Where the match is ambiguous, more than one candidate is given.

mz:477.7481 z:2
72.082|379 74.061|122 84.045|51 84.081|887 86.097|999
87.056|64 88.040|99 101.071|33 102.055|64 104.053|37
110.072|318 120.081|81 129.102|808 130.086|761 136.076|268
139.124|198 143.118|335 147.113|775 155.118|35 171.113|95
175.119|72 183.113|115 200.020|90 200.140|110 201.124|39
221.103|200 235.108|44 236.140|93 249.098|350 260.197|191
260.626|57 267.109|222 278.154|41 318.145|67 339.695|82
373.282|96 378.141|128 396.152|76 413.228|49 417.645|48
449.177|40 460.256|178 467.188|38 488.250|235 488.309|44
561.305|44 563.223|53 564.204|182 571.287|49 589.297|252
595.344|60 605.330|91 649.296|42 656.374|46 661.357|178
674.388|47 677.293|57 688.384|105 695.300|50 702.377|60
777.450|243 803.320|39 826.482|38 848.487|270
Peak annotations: 147.113 = y1; 260.197 = y2; 373.282 = y3; 488.309 = y4; 688.384 = y6; 413.228 = y7^2; 267.109 = b2; 396.152 = b3; 467.188 = b4; 695.300 = b6; 129.102 = y1-18; 130.086 = y1-17; 249.098 = b2-18; 378.141 = b3-18; 449.177 = b4-18; 564.204 = b5-18; 677.293 = b6-18; 102.055 = a1; 84.045 = immonium E-18; 84.081 = immonium K-17; 86.097 = immonium L/I; 110.072 = immonium H
Ranking:
1) EHEAN[Deamidated]LIK: 0.99
Modifications: deamidation on N5; Molecular formula: C41H67N11O15; Explained intensity: 57%; Cleavages seen: 7 of 7; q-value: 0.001; Stretches of unproven order: none

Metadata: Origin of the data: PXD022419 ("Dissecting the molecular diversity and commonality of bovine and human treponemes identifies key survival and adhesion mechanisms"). Experimental condition: organism: Treponema phagedenis; material: cell pellet. For digestion, trypsin was used. Mass spectrometer used: Q Exactive.